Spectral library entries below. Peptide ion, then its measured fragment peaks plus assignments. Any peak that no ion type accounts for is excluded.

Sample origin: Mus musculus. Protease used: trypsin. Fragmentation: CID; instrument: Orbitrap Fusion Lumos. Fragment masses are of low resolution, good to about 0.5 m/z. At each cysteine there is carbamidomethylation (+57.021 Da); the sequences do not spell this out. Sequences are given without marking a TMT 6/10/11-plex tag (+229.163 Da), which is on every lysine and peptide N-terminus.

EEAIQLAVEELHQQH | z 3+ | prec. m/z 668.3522
924.56 | 1000 [b14^2]
492.79 | 728 [b7^2]
791.07 | 563 [y6]
800.25 | 561 [b5]
920.26 | 531 [y7]
549.21 | 480 [y4]
645.20 | 394 [y5-NH3]
1019.47 | 323 [y8]
796.23 | 315 [b12^2]
860.27 | 310 [b13^2]
913.46 | 301 [b6]
559.19 | 299 [b3]
545.72 | 298 [y9^2]
602.15 | 246 [y10^2]
Conf.: firm

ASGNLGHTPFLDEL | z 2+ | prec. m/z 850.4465
841.43 | 1000 [prec-H2O^2]
967.49 | 801 [b8]
733.28 | 601 [y6]
784.89 | 538 [b13^2]
720.28 | 433 [b12^2]
711.38 | 253 [b6-H2O]
866.36 | 243 [b7]
662.86 | 223 [b11^2]
834.34 | 195 [y7]
606.28 | 161 [b10^2]
729.37 | 146 [b6]
484.27 | 115 [b8^2]
672.33 | 107 [b5]
949.40 | 54 [b8-H2O]
559.22 | 53 [b4]
835.41 | 42 [y7+i]
971.45 | 41 [y8]
489.26 | 35 [y4]
950.33 | 22 [b8-H2O+i]
Conf.: firm